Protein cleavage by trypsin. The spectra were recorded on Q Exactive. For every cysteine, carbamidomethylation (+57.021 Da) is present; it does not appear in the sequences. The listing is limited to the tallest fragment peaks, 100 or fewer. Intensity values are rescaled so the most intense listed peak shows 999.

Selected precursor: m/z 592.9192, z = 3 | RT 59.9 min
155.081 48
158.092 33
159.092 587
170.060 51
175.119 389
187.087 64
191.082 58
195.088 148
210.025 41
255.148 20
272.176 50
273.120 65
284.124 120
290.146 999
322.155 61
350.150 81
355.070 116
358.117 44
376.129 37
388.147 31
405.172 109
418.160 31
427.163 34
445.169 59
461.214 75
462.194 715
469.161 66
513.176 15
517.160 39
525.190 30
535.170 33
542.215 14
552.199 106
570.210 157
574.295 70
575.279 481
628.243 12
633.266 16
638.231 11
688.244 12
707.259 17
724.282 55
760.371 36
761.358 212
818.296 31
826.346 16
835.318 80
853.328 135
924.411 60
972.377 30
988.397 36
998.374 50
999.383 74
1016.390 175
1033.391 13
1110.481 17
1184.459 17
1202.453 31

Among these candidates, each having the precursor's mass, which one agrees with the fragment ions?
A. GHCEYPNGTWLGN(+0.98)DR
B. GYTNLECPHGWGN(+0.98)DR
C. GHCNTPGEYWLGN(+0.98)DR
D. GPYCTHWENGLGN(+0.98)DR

C, that is, GHCNTPGEYWLGN(+0.98)DR. The b and y ion matches total 9 for A, 4 for B, 15 for C and 7 for D.

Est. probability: 99%
Peak labels: 155.081 is internal PG; 158.092 is y1-NH3; 159.092 is imm(W); 175.119 is y1; 195.088 is b2; 273.120 is y2-NH3; 284.124 is internal PGE; 290.146 is y2; 322.155 is internal YW-CO; 350.150 is internal YW; 358.117 is internal CNT-H2O; 376.129 is internal CNT; 388.147 is y3-NH3; 405.172 is y3; 418.160 is b8-H2O++; 427.163 is b8++; 445.169 is y4-NH3; 462.194 is y4; 469.161 is b4; 542.215 is a5; 552.199 is b5-H2O; 570.210 is b5; 575.279 is y5; 633.266 is internal PGEYW; 707.259 is b7-NH3; 724.282 is b7; 761.358 is y6; 835.318 is b8-H2O; 853.328 is b8; 924.411 is y7; 988.397 is a9; 998.374 is b9-H2O; 1016.390 is b9; 1110.481 is y9; 1184.459 is b10-H2O